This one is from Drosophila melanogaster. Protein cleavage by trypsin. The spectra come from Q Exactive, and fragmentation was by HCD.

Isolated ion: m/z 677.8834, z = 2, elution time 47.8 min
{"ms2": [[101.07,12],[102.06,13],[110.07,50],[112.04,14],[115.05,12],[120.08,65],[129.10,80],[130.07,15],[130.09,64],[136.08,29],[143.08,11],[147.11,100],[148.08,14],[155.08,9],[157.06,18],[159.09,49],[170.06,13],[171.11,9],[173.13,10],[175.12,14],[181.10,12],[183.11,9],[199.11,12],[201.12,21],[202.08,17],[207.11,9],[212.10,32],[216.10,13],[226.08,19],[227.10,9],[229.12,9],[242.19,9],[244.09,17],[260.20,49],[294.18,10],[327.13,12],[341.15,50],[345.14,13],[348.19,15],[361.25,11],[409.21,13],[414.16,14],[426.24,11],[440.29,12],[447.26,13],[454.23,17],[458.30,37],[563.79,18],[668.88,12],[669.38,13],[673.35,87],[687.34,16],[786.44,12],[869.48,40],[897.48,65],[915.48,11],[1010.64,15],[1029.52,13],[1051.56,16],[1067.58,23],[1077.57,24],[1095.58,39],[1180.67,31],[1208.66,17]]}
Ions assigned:
m/z 147.11: y1
m/z 260.20: y2
m/z 361.25: y3
m/z 458.30: y4
m/z 1010.64: y9
m/z 244.09: b2
m/z 345.14: b3
m/z 687.34: b6
m/z 897.48: b8
m/z 1095.58: b10
m/z 1208.66: b11
m/z 129.10: y1-18
m/z 130.09: y1-17
m/z 242.19: y2-18
m/z 440.29: y4-18
m/z 226.08: b2-18
m/z 327.13: b3-18
m/z 414.16: b4-18
m/z 1077.57: b10-18
m/z 102.06: a1
m/z 216.10: a2
m/z 869.48: a8
m/z 1067.58: a10
m/z 1180.67: a11
m/z 668.88: p-18(2+)
m/z 669.38: p-17(2+)
Interpretation: (+42.01)-SNTSVRPIPTLK
Certainty: good
Molecular formula: C59H103N17O19; Intensity explained: 50%; Observed mass: 1353.752 Da; Order not shown by the fragments: S1-N2, S4-R6, P7-I8